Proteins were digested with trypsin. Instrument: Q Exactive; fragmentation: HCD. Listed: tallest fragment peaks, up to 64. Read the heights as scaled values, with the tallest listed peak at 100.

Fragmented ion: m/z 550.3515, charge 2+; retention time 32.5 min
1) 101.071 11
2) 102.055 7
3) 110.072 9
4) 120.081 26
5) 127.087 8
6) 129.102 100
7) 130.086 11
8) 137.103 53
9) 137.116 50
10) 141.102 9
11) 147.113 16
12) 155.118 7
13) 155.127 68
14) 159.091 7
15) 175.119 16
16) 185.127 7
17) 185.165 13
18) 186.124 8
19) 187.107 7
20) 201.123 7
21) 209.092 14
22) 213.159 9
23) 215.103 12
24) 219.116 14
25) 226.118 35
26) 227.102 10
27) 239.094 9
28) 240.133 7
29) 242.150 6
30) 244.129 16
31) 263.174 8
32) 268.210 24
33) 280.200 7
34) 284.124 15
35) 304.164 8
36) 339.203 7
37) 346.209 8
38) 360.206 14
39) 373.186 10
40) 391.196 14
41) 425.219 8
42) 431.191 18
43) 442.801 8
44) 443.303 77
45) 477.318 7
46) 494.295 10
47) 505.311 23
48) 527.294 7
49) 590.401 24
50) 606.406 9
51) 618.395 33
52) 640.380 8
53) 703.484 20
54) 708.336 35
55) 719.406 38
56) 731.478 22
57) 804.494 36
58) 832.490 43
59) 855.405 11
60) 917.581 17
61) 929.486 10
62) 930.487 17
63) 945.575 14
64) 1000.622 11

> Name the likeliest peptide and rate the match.
VDIR(+10)PQLLK(+8) (confidence 99%)

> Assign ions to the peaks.
mz,ion
155.127,y1
268.210,y2
606.406,y5
443.303,y7^2
1000.622,y8
215.103,b2
494.295,b4
719.406,b6
360.206,b6^2
832.490,b7
945.575,b8
137.116,y1-H2O
187.107,a2
804.494,a7
917.581,a8
339.203,int. PQL
505.311,int. IR(+10)PQ
101.071,Q immonium

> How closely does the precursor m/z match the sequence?
The calculated m/z comes out at 550.3513, for an error of +0.4 ppm.

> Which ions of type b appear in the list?
b2, b4, b6, b7 and b8.

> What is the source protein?
Heterochromatin protein 1-binding protein 3 (HP1BP3, Q5SSJ5), residues 294 to 302.

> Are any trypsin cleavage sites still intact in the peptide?
The peptide contains none.